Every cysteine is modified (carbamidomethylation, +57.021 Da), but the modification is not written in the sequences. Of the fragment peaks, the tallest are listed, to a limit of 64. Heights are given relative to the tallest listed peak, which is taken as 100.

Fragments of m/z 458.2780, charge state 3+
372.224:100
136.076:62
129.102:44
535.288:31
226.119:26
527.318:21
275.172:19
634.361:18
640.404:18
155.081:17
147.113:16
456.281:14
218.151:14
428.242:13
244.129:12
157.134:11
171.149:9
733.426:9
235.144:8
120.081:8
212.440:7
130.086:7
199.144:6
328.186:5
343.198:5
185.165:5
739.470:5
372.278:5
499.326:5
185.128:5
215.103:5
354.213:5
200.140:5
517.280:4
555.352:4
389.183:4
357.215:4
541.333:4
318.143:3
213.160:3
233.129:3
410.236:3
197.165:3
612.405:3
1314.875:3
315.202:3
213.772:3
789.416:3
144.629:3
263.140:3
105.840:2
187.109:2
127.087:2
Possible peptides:
1. ALKDVLVVYPGAK [99%]
PTMs: none | Calculated monoisotopic mass: 1371.8126 Da | Mass error: -0.3 ppm | Explained intensity: 89% | Backbone bonds with an ion: 9 of 12 | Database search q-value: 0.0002 | Protein's organism: Cupriavidus necator | Measured neutral mass: 1371.812 Da | Order taken from the database: A1-L2, K3-V5
Fragment ions: 127.087 internal-PG-CO, 129.102 y1-H2O, 130.086 y1-NH3, 136.076 imm Y, 147.113 y1, 155.081 internal-PG, 157.134 a2, 171.149 internal-VV-CO, 185.128 b2, 185.165 internal-VL-CO, 187.109 internal-DV-CO, 199.144 internal-VV, 200.140 y2-H2O, 213.160 internal-VL, 215.103 internal-DV, 218.151 y2, 226.119 internal-PGA, 235.144 internal-VY-CO, 244.129 internal-KD, 263.140 internal-VY, 275.172 y3, 318.143 internal-YPG, 328.186 internal-DVL, 343.198 internal-KDV, 354.213 y4-H2O, 357.215 internal-LKD, 372.224 y4, 389.183 internal-YPGA, 410.236 b4-H2O, 456.281 internal-LKDV, 499.326 a5, 527.318 b5, 535.288 y5, 612.405 a6, 634.361 y6, 640.404 b6, 733.426 y7, 739.470 b7

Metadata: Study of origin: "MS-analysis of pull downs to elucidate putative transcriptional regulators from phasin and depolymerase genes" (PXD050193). Sample species: Cupriavidus necator H16. Experimental condition: strain: Re2058/pCB113 (derived from H16); material: promoter pull-down eluate from crude protein extract; medium: mineral salts medium with canola oil and urea; treatment: promoter DNA pull-down. Enzymatic digestion was performed using trypsin. Spectra were acquired on Q Exactive HF. Multiply charged fragments may be listed at their singly charged m/z, since the data were charge-deconvoluted.